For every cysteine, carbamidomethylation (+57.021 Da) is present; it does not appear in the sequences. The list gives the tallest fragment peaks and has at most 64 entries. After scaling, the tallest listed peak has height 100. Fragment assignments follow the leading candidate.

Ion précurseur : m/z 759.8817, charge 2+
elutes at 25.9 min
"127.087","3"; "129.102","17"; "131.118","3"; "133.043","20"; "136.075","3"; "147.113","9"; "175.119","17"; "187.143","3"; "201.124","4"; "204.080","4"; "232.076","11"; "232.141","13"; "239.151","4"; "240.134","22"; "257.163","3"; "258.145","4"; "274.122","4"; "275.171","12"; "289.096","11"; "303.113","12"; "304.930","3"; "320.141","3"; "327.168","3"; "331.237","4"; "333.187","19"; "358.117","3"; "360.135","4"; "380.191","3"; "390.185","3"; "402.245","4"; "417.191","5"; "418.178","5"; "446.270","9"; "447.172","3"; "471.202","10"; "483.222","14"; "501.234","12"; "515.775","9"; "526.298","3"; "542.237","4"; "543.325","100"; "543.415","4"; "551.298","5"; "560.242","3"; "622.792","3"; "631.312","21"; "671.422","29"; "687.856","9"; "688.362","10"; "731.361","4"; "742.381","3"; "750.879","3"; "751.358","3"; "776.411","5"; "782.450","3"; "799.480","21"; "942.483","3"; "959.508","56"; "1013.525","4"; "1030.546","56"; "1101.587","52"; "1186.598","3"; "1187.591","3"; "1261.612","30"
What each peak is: 175.119 is y1 | 232.141 is y2 | 333.187 is y3 | 446.270 is y4 | 543.325 is y5 | 671.422 is y6 | 799.480 is y7 | 959.508 is y8 | 1030.546 is y9 | 515.775 is y9++ | 1101.587 is y10 | 551.298 is y10++ | 1261.612 is y11 | 631.312 is y11++ | 687.856 is y12++ | 731.361 is y13++ | 258.145 is b3 | 418.178 is b4 | 560.242 is b6 | 526.298 is y5-NH3 | 782.450 is y7-NH3 | 942.483 is y8-NH3 | 1013.525 is y9-NH3 | 622.792 is y11-NH3++ | 240.134 is b3-H2O | 471.202 is b5-H2O | 542.237 is b6-H2O | 750.879 is prec-H2O++ | 751.358 is prec-NH3++ | 201.124 is SL internal | 204.080 is CA-CO internal | 232.076 is CA internal | 257.163 is QK internal | 274.122 is LC internal | 289.096 is CQ internal | 303.113 is CAA internal | 360.135 is ACQ internal | 417.191 is CQK internal | 133.043 is imm C(cam) | 688.362 is y12++ isotope
Peptide call: GSLCAACQKPITGR (99%)
PTMs: only the fixed ones | Chemical formula: C61H107N21O20S2 | Backbone bonds with an ion: 13 of 13 | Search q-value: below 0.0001 | From protein: LIM zinc-binding domain-containing protein (DPMN_008445, A0A9D4MW54) | Position in protein: 584-597

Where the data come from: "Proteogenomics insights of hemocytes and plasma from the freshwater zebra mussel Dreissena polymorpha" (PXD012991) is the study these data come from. Sample: Dreissena polymorpha. Enzymatic digestion was performed using trypsin. The instrument used was Q Exactive.